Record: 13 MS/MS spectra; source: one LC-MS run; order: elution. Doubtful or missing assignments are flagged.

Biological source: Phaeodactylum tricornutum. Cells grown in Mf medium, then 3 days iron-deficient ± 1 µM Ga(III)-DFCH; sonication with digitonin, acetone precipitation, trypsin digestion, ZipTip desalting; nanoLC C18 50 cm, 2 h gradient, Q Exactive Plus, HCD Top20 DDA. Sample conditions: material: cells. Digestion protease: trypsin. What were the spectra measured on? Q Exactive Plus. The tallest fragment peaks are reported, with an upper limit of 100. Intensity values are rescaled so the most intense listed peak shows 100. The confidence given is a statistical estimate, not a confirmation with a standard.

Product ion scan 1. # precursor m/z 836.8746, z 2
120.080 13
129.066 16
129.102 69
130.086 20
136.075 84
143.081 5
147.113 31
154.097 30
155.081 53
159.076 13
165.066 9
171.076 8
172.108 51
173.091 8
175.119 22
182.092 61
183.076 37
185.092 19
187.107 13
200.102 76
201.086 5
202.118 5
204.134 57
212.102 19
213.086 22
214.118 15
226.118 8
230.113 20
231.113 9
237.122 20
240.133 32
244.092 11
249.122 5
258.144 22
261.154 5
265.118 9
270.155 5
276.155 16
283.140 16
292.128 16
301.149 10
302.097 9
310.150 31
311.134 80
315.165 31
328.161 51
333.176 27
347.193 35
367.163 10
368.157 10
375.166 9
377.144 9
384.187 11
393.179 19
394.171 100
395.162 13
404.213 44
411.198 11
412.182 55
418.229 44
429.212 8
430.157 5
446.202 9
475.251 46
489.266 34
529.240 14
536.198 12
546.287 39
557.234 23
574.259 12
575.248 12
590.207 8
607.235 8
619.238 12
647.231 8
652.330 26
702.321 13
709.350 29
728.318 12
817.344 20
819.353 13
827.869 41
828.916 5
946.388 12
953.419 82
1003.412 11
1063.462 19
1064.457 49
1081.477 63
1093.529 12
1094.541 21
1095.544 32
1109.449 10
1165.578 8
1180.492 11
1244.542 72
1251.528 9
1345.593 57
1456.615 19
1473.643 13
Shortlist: {"QAQTYQDEYAAAE(+57.02)K": "70%"}
Precursor neutral mass: 1671.735 Da
Ions assigned:
129.10 y1-H2O
130.09 y1-NH3
136.08 imm Y
143.08 AA internal
147.11 y1
172.11 a2
182.09 b2-H2O
183.08 b2-NH3
200.10 b2
202.12 QT-CO internal
212.10 QT-H2O internal
214.12 AAA internal
230.11 QT internal
237.12 TY-CO internal
244.09 QD internal
265.12 TY internal
283.14 AQT-H2O internal
292.13 YQ internal
301.15 AQT internal
310.15 b3-H2O
311.13 b3-NH3
315.17 y2-H2O
328.16 b3
333.18 y2
375.17 QTY-H2O internal
393.18 QTY internal
404.21 y3
411.20 b4-H2O
412.18 b4-NH3
429.21 b4
475.25 y4
536.20 YQDE internal
546.29 y5
574.26 b5-H2O
575.25 b5-NH3
702.32 b6-H2O
709.35 y6
728.32 y12-H2O++
817.34 b7-H2O
827.87 precursor-H2O++
946.39 b8-H2O
953.42 y8
1063.46 y9-H2O
1064.46 y9-NH3
1081.48 y9
1109.45 b9-H2O
1180.49 b10-H2O
1244.54 y10
1251.53 b11-H2O
1345.59 y11
1456.62 y12-NH3
1473.64 y12

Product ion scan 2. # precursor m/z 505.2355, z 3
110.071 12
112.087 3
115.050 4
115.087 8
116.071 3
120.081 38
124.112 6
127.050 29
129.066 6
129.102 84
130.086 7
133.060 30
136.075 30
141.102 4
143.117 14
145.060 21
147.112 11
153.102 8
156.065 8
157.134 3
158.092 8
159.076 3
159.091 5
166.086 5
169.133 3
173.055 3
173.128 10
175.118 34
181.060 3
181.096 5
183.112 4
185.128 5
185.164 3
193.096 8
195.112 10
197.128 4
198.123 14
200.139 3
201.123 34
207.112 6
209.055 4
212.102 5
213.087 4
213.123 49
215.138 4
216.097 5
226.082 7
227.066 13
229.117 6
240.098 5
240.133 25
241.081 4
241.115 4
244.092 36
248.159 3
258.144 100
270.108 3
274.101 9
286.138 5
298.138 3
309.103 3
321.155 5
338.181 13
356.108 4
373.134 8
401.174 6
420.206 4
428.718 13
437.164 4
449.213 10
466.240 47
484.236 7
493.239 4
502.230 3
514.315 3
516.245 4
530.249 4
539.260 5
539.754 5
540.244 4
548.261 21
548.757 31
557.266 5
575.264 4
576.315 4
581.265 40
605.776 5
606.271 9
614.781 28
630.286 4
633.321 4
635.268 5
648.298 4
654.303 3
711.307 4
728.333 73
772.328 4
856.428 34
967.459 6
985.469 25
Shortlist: {"(+57.02)-DIDQEKFDQYR": "65%", "D(+57.02)IDQEKFDQYR": "20%"}
Same sequence; the site is what is uncertain.
Source protein: Protein fucoxanthin chlorophyll a/c protein (PTTT1_LOCUS22645, A0A8J9S671); Precursor neutral mass: 1512.685 Da
Ions assigned for the leading candidate:
112.09 imm R-NH3
120.08 imm F
136.08 imm Y
145.06 a1
158.09 y1-NH3
173.06 b1
175.12 y1
201.12 ID-CO internal
216.10 DQ-CO internal
229.12 ID internal
244.09 DQ internal
258.14 a2
286.14 b2
321.16 y2-NH3
338.18 y2
373.13 DQE internal
420.21 y6-NH3++
428.72 y6++
449.21 y3-NH3
466.24 y3
484.24 y7-H2O++
493.24 y7++
548.26 y8-H2O++
548.76 y8-NH3++
557.27 y8++
581.27 y4
605.78 y9-H2O++
606.27 y9-NH3++
614.78 y9++
711.31 y5-NH3
728.33 y5
856.43 y6
967.46 y7-H2O
985.47 y7

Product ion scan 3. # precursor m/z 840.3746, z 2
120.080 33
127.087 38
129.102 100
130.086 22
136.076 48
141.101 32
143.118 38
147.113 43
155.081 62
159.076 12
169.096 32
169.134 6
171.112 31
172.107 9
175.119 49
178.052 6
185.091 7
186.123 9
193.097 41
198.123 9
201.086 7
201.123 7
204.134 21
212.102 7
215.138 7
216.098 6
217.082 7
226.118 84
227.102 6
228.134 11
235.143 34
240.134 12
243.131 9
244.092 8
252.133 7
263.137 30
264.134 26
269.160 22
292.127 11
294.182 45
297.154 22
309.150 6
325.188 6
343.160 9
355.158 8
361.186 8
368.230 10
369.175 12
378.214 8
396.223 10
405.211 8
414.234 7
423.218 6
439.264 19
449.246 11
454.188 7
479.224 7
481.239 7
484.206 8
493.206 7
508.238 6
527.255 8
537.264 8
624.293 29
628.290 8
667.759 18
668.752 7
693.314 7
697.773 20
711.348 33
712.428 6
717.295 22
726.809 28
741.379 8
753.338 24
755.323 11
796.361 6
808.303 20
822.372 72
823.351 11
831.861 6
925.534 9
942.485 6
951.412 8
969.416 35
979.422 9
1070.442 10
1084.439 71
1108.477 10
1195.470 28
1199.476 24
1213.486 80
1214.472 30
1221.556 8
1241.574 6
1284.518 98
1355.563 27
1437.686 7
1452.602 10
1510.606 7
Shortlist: {"GLGPAAEDESESNEFK": "75%"}
Precursor neutral mass: 1678.735 Da
Ions assigned:
120.08 imm F
127.09 GP-CO internal
129.10 y1-H2O
130.09 y1-NH3
141.10 PA-CO internal
143.12 a2
147.11 y1
155.08 GP internal
169.10 PA internal
171.11 b2
201.09 AE internal
216.10 NE-CO internal
217.08 ES internal
226.12 GPA internal
228.13 b3
240.13 PAA internal
244.09 NE internal
294.18 y2
297.15 GPAA internal
325.19 b4
368.23 a5
369.18 PAAE internal
378.21 b5-H2O
396.22 b5
405.21 y3-H2O
423.22 y3
449.25 b6-H2O
484.21 PAAED internal
537.26 y4
624.29 y5
693.31 b8-H2O
726.81 y13++
753.34 y6
755.32 y14++
822.37 b9-H2O
823.35 y7-NH3
831.86 precursor-NH3++
951.41 y8-H2O
969.42 y8
1084.44 y9
1195.47 y10-H2O
1213.49 y10
1284.52 y11
1355.56 y12
1452.60 y13

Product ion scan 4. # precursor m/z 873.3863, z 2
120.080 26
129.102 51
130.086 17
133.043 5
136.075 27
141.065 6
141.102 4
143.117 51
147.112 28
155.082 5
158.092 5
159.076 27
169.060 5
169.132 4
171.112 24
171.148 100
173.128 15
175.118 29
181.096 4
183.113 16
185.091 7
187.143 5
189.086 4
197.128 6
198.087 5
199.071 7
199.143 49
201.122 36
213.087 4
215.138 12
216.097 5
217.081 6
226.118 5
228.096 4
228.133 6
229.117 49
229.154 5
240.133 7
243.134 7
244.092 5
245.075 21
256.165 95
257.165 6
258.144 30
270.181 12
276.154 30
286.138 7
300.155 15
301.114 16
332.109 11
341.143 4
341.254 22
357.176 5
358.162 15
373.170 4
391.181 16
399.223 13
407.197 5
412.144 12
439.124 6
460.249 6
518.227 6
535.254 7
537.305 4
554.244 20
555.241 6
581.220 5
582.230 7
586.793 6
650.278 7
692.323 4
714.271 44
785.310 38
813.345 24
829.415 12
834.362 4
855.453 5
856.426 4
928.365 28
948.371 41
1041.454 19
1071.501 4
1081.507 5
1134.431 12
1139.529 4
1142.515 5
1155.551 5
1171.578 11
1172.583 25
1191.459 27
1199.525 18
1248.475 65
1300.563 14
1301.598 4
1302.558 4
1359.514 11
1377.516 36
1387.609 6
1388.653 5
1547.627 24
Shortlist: {"LDESTGTIDYDQMEK via the M+1 peak": "99%"}
Source protein: Serine hydroxymethyltransferase (PTTT1_LOCUS3759, A0A8J9SY72); Precursor neutral mass: 1744.758 Da (M+1 peak)
Ions assigned:
129.10 y1-H2O
130.09 y1-NH3
136.08 imm Y
147.11 y1
201.12 a2
229.12 b2
258.14 y2-H2O
276.15 y2
332.11 DES internal
358.16 b3
407.20 y3
518.23 y4-NH3
535.25 y4
650.28 y5
813.35 y6
928.37 y7
1041.45 y8
1142.52 y9
1199.53 y10
1300.56 y11
1387.61 y12

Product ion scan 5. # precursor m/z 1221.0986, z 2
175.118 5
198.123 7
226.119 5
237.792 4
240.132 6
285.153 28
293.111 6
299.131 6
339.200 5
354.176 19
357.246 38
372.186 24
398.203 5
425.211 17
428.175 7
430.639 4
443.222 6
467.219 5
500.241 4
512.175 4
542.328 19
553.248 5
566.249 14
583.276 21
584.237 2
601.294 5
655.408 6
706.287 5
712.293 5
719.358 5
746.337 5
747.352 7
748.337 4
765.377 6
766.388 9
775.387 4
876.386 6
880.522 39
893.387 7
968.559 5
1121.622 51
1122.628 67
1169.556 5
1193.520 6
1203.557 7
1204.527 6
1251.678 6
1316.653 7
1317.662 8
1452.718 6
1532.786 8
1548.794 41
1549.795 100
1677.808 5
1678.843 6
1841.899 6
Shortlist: {"(+57.02)-LNSAGTYEPSNEPGSPQLGQPLK": "70%"}
Precursor neutral mass: 2440.183 Da
Ions assigned:
198.12 PQ-CO internal
226.12 PQ internal
285.15 b2
293.11 YE internal
299.13 PSN internal
339.20 PQL internal
354.18 b3-H2O
357.25 y3
372.19 b3
425.21 b4-H2O
428.18 EPSN internal
443.22 b4
467.22 PGSPQ internal
500.24 b5
542.33 y5
583.28 b6-H2O
601.29 b6
655.41 y6
746.34 b7-H2O
766.39 y15-NH3++
880.52 y8
893.39 b8
1121.62 y11
1122.63 y11 M+1
1548.79 y15
1677.81 y16

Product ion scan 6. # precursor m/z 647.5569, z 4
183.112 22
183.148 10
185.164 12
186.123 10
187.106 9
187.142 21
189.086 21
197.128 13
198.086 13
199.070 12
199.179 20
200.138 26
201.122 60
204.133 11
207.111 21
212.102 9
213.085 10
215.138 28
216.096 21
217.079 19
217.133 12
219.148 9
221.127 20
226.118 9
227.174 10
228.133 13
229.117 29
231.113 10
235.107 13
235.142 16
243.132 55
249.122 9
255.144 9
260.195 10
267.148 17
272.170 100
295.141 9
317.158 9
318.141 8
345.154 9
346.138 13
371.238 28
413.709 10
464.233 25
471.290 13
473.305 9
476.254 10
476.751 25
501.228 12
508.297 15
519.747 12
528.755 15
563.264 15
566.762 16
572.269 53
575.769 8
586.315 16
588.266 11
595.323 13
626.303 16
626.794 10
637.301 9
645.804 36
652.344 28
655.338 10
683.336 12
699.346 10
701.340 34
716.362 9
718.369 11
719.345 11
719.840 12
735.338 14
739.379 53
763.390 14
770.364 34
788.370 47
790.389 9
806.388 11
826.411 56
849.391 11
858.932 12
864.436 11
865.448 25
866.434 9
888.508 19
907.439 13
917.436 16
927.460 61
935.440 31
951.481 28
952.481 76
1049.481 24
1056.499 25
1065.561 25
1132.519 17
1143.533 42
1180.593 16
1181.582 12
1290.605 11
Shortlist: {"SLGK(+14.02)ADDSFNTFFSETSSGSHVPR": "75%", "SLGKAD(+14.02)DSFNTFFSETSSGSHVPR": "10%"}
Same sequence; the site is what is uncertain.
Precursor neutral mass: 2586.198 Da
Ions assigned for the leading candidate:
183.11 b2-H2O
186.12 y3++
189.09 TS internal
197.13 VP internal
198.09 NT-H2O internal
199.07 SE-H2O internal
200.14 GK(+14.02) internal
201.12 b2
207.11 SF-CO internal
216.10 NT internal
217.08 SE internal
221.13 TF-CO internal
231.11 TF-H2O internal
235.11 SF internal
249.12 TF internal
255.14 y2-NH3
267.15 FF-CO internal
272.17 y2
295.14 FF internal
371.24 y3
413.71 y8++
464.23 y9++
471.29 b5
508.30 y4
519.75 y10-H2O++
528.76 y10++
563.26 y11-H2O++
566.76 b11-H2O++
572.27 y11++
575.77 b11++
586.32 b6
595.32 y5
645.80 y12++
652.34 y6
683.34 b7-H2O
701.34 b7
739.38 y7
770.36 b8-H2O
788.37 b8
826.41 y8
917.44 b9-H2O
927.46 y9
935.44 b9
1049.48 b10
1056.50 y10
1132.52 b11-H2O
1143.53 y11
1290.61 y12

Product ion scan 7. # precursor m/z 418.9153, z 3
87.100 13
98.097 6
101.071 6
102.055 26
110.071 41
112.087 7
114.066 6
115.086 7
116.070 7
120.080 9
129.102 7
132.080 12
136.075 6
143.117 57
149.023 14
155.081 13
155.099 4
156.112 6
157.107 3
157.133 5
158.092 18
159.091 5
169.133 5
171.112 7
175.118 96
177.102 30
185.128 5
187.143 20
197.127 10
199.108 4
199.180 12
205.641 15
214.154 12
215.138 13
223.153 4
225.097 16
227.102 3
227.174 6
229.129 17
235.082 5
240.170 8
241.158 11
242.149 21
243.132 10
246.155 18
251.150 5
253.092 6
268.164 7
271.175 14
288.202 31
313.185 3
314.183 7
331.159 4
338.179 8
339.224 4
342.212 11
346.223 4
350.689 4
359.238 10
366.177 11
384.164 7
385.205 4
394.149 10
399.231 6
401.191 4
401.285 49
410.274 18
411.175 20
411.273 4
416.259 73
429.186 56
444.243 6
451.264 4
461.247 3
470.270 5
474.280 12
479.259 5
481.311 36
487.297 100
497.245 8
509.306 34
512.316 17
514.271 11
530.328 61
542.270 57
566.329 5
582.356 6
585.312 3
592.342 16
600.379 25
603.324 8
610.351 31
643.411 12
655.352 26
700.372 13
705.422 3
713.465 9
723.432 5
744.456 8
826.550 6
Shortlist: {"(+57.02)-FSHILIAGLAR": "55%", "FSH(+57.02)ILIAGLAR": "15%"}
Same sequence; the site is what is uncertain.
Precursor neutral mass: 1253.724 Da
Ions assigned for the leading candidate:
110.07 imm H
112.09 imm R-NH3
120.08 imm F
143.12 GL-CO internal
157.11 y1-H2O
157.13 IA-CO internal
158.09 y1-NH3
171.11 GL internal
175.12 y1
177.10 a1
185.13 IA internal
199.18 IL-CO internal
223.15 HI-CO internal
225.10 SH internal
227.17 IL internal
229.13 y2-NH3
242.15 IAG internal
246.16 y2
251.15 HI internal
313.19 AGLA internal
338.18 SHI internal
342.21 y3-NH3
359.24 y3
399.23 y4-NH3
401.19 a3
411.18 b3-H2O
416.26 y4
429.19 b3
451.26 SHIL internal
470.27 y5-NH3
487.30 y5
514.27 a4
542.27 b4
600.38 y6
655.35 b5
713.47 y7
826.55 y8

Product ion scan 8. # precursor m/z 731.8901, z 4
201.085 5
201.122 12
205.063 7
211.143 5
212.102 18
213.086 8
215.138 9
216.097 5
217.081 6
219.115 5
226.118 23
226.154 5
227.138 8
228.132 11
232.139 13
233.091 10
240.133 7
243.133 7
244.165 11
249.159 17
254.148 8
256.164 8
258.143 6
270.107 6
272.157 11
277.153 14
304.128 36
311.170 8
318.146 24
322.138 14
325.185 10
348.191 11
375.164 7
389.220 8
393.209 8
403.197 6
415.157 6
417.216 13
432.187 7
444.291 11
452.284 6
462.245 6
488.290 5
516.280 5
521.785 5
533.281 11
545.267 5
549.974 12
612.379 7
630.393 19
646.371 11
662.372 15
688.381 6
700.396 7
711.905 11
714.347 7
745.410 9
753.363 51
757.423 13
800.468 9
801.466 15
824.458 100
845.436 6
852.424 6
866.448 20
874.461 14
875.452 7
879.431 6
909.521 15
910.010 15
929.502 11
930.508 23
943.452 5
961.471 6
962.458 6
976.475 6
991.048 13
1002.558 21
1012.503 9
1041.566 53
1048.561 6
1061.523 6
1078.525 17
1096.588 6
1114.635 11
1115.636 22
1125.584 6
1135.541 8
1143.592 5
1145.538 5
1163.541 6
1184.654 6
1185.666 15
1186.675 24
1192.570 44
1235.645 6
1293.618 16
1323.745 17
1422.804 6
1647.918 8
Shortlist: {"LGM(+15.99)VVDTPNYGIPQVHAIKEDSVLVGR via the M+1 peak": "99%"}
Source protein: PDZ domain-containing protein (PHATRDRAFT_42501, B7FRI1); Precursor neutral mass: 2923.531 Da (M+1 peak)
Ions assigned:
232.14 y2
254.15 b3-CH4SO
318.15 b3
325.19 PQV internal
375.16 PNY internal
389.22 a4
403.20 GM(+15.99)VV internal
417.22 b4
432.19 PNYG internal
444.29 y4
452.28 b5-CH4SO
462.25 PQVH internal
488.29 a5
516.28 b5
533.28 PQVHA internal
545.27 PNYGI internal
549.97 y15+++
612.38 y6-H2O
630.39 y6
662.37 y12++
711.91 y13++
714.35 b7-H2O
745.41 y7
824.46 y15++
874.46 y8
909.52 y17++
943.45 b9
991.05 y18++
1002.56 y9
1096.59 y20++
1115.64 y10
1135.54 a11
1145.54 b11-H2O
1163.54 b11
1186.68 y11
1323.75 y12
1422.80 y13
1647.92 y15

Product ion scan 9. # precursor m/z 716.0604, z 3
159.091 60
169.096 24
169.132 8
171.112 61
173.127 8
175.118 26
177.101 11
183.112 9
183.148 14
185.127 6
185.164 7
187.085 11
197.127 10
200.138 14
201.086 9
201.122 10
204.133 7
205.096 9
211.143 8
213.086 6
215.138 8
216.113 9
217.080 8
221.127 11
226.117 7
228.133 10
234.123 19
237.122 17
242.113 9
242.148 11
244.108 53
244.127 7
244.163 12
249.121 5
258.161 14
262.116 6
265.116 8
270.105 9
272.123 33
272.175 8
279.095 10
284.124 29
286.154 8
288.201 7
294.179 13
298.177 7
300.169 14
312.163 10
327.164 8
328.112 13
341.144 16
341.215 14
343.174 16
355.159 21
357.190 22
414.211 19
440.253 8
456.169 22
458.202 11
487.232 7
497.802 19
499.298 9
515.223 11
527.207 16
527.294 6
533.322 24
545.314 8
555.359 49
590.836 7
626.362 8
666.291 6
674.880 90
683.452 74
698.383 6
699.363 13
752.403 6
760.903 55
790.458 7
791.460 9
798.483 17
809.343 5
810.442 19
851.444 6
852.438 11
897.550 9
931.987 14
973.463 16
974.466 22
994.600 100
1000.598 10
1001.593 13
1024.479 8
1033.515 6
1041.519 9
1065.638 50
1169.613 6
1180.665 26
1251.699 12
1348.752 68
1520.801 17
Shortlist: {"AVIGWVD(+57.02)PADAPVDKPGLLR": "90%"}
Error: +0.5 ppm; Source protein: Uncharacterized protein (PTTT1_LOCUS39300, A0A8J9SEX7); Precursor neutral mass: 2145.159 Da
Ions assigned:
159.09 imm W
169.10 PA internal
169.13 PV-CO internal
171.11 b2
175.12 y1
197.13 PV internal
216.11 GW-CO internal
242.11 D(+57.02)P-CO internal
244.11 GW internal
244.13 DK internal
258.16 WV-CO internal
270.11 D(+57.02)P internal
272.12 VD(+57.02) internal
284.12 PAD internal
286.15 WV internal
288.20 y2
341.14 D(+57.02)PA internal
341.22 b4
343.17 GWV internal
355.16 PADA internal
357.19 IGW internal
456.17 D(+57.02)PAD internal
458.20 WVD(+57.02) internal
497.80 y9++
499.30 a5
515.22 GWVD(+57.02) internal
527.29 b5
533.32 y10++
555.36 y5
590.84 y11++
626.36 b6
674.88 y13++
683.45 y6
760.90 y14++
798.48 y7
810.44 y15++
897.55 y8
931.99 y17++
994.60 y9
1065.64 y10
1180.67 y11
1251.70 y12
1348.75 y13
1520.80 y14

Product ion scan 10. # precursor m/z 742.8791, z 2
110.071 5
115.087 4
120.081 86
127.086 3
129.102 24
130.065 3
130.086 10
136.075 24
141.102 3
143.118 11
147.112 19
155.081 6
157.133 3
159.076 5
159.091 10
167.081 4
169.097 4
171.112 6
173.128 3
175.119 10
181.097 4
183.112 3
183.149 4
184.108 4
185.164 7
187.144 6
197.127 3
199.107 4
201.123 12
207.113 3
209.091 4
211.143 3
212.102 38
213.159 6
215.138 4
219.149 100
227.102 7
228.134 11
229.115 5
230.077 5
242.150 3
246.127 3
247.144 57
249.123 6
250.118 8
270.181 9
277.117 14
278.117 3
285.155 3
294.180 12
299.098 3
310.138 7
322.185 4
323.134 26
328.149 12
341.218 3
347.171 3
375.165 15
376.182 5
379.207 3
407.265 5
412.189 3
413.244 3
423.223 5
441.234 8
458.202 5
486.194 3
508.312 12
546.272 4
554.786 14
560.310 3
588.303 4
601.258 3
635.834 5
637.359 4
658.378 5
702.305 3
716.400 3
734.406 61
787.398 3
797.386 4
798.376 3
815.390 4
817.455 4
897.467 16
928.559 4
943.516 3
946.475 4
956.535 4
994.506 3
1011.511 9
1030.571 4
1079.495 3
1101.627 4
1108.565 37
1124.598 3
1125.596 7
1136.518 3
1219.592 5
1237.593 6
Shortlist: {"VFEPNYPETLFK via the M+1 peak": "99%"}
Source protein: CRAL-TRIO domain-containing protein (PHATRDRAFT_44341, B7FTS0); Precursor neutral mass: 1483.744 Da (M+1 peak)
Ions assigned:
120.08 imm F
129.10 y1-H2O
130.09 y1-NH3
136.08 imm Y
147.11 y1
184.11 PN-CO internal
187.14 TL-CO internal
197.13 TL-H2O internal
199.11 EP-CO internal
209.09 EP-H2O internal
212.10 PN internal
215.14 TL internal
219.15 a2
227.10 EP internal
247.14 b2
249.12 FE-CO internal
277.12 FE internal
294.18 y2
310.14 PET-H2O internal
328.15 PET internal
375.17 PNY internal
376.18 b3
407.27 y3
441.23 PETL internal
508.31 y4
546.27 y9-NH3++
554.79 y9++
588.30 PETLF internal
601.26 PNYPE internal
637.36 y5
702.31 PNYPET internal
716.40 y6-H2O
734.41 y6
897.47 y7
1011.51 y8
1108.57 y9
1219.59 y10-H2O

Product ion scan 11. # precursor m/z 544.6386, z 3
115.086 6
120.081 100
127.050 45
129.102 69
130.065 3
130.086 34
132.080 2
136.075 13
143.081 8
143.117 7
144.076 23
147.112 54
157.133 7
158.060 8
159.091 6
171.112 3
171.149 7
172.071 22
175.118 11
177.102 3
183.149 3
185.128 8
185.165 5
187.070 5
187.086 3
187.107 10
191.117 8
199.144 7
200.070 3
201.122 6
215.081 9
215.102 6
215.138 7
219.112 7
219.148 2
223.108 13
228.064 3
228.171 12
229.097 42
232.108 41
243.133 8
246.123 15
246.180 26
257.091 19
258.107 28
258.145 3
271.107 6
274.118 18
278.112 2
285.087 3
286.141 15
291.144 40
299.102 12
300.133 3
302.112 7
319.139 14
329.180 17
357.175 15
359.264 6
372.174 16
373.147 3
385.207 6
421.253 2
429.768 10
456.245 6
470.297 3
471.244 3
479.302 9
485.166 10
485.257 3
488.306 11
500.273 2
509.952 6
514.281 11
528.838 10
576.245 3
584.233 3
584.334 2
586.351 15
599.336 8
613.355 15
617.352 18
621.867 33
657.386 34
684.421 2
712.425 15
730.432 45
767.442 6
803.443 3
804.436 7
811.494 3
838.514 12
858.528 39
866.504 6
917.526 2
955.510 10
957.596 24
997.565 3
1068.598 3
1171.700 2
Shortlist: {"(+57.02)-NFAADVVKLEEIVK": "85%"}
Error: +0.6 ppm; Source protein: Transaldolase (PTTT1_LOCUS7228, A0A8J9X1Q8); Precursor neutral mass: 1630.894 Da
Ions assigned:
115.09 AA-CO internal
120.08 imm F
129.10 y1-H2O
130.09 y1-NH3
143.08 AA internal
144.08 a1
147.11 y1
171.15 VV-CO internal
172.07 b1
187.07 AD internal
187.11 DV-CO internal
191.12 FA-CO internal
199.14 VV internal
215.10 DV internal
215.14 LE-CO internal
219.11 FA internal
228.17 y2-H2O
243.13 LE internal
246.18 y2
258.11 AAD internal
286.14 ADV internal
291.14 a2
302.11 b2-NH3
319.14 b2
357.18 AADV internal
359.26 y3
372.17 LEE internal
373.15 b3-NH3
385.21 ADVV internal
421.25 y7-NH3++
429.77 y7++
470.30 y4-H2O
471.24 EEIV internal
479.30 y8++
485.26 LEEI internal
488.31 y4
500.27 KLEE internal
528.84 y9++
576.25 b5
586.35 y10++
599.34 y5-H2O
613.36 y11-NH3++
617.35 y5
621.87 y11++
657.39 y12++
712.43 y6-H2O
730.43 y6
858.53 y7
957.60 y8
1171.70 y10

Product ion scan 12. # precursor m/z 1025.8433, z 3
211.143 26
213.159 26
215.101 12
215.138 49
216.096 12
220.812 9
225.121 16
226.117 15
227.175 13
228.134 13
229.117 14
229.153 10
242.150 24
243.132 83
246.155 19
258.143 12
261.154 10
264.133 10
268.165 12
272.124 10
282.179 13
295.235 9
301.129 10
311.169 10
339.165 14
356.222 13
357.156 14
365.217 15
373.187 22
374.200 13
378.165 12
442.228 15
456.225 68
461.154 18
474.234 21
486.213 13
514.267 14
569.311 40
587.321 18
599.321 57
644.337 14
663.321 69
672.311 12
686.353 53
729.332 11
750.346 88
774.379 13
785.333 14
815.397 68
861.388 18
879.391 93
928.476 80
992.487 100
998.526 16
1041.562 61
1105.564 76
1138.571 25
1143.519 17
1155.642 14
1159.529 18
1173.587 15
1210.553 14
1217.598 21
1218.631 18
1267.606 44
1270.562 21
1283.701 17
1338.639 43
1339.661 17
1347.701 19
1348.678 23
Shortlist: {"IVC(+57.02)TIGPAC(+57.02)WNVDQLEILIESGM(+15.99)NVAR via the M+1 peak": "98%"}
Source protein: Pyruvate kinase (PK3, Q2TSW8); Precursor neutral mass: 3074.508 Da (M+1 peak)
Ions assigned:
213.16 b2
226.12 GPA internal
246.16 y2
268.17 IGP internal
373.19 b3
456.23 b4-H2O
461.15 C(+57.02)WN internal
474.23 b4
569.31 b5-H2O
587.32 b5
599.32 y6-CH4SO
644.34 b6
663.32 y6
686.35 y7-CH4SO
750.35 y7
815.40 y8-CH4SO
861.39 y8-H2O
879.39 y8
928.48 y9-CH4SO
992.49 y9
1041.56 y10-CH4SO
1105.56 y10
1218.63 y11
1347.70 y12

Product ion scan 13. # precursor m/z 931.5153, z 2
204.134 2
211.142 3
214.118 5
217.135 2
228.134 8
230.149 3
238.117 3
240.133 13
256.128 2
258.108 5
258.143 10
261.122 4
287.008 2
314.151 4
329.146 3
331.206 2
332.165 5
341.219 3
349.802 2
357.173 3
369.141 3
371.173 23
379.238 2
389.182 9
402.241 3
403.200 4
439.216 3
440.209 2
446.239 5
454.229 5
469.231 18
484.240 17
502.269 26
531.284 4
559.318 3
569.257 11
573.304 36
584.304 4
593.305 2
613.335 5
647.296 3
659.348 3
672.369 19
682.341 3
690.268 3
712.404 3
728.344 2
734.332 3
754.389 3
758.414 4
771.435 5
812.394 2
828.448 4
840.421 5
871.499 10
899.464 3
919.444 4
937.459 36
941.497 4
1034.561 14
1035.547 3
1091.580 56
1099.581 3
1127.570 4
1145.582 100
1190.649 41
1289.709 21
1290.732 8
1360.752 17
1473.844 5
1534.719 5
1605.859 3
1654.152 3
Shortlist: {"(+57.02)-ISMLAVVGYLVQEAGVR": "75%"}
Precursor neutral mass: 1861.016 Da
Ions assigned:
228.13 VQ internal
230.15 a2
240.13 b2-H2O
258.11 QE internal
258.14 b2
314.15 SML-H2O internal
329.15 QEA internal
331.21 y3
332.17 SML internal
341.22 LVQ internal
357.17 VQE internal
371.17 b3-H2O
389.18 b3
402.24 y4
403.20 SMLA internal
502.27 b4
531.28 y5
573.30 b5
659.35 y6
672.37 b6
758.41 y7
771.44 b7
828.45 b8
871.50 y8
1034.56 y9
1091.58 y10
1190.65 y11
1289.71 y12
1360.75 y13
1473.84 y14